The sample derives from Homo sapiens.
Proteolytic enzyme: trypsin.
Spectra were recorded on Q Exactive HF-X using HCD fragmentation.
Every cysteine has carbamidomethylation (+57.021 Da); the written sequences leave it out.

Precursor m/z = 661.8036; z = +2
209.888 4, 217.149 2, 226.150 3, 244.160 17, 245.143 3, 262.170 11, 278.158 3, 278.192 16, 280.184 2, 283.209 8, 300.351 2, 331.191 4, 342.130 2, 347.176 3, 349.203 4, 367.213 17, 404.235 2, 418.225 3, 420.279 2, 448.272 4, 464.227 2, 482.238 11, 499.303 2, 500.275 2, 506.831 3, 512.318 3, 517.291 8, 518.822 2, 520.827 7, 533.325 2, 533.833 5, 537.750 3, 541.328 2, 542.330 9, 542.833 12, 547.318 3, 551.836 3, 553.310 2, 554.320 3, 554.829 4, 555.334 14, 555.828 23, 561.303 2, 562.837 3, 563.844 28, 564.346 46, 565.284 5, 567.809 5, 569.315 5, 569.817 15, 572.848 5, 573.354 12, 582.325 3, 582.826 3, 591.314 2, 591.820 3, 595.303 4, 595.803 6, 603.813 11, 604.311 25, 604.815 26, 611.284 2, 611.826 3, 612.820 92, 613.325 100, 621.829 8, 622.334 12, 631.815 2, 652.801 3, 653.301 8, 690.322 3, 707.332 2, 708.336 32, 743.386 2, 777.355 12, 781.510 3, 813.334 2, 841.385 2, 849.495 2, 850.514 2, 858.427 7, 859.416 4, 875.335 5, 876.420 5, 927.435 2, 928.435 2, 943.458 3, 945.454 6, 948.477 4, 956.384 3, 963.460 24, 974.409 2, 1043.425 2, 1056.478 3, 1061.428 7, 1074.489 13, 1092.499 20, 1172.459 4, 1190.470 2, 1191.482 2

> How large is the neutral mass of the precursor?
That works out to 1321.593 Da: (m/z − 1.00728) × 2.

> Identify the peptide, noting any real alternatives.
K(+4)ESVS(ph)PEDSEK(+4)
Confidence: confident, 99%

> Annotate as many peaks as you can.
244.160 -> b2-H2O, 245.143 -> b2-NH3, 262.170 -> b2, 280.184 -> y2, 331.191 -> b3-H2O, 342.130 -> int. PED, 349.203 -> b3, 367.213 -> y3, 420.279 -> a4, 448.272 -> b4, 464.227 -> y4-H2O, 482.238 -> y4, 517.291 -> b5-H3PO4, 537.750 -> b10-H3PO4(2+), 611.284 -> y5, 612.820 -> parent-H3PO4(2+), 613.325 -> parent-H3PO4(2+) isotope, 652.801 -> parent-H2O(2+), 690.322 -> y6-H2O, 708.336 -> y6, 743.386 -> b7-H3PO4, 777.355 -> y7-H3PO4, 875.335 -> y7, 876.420 -> y8-H3PO4, 945.454 -> b9-H3PO4, 956.384 -> b8, 963.460 -> y9-H3PO4, 974.409 -> y8, 1043.425 -> b9, 1061.428 -> y9, 1074.489 -> b10-H3PO4, 1092.499 -> y10-H3PO4, 1172.459 -> b10, 1190.470 -> y10, 1191.482 -> y10 isotope

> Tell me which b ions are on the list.
b2, b3, b4, b8, b9 and b10.

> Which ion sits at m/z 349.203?
Assignment for m/z 349.203: b3, i.e. the first 3 residues (KES), charge 1+.

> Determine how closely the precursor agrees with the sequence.
Expected m/z 661.8018; deviation +2.7 ppm.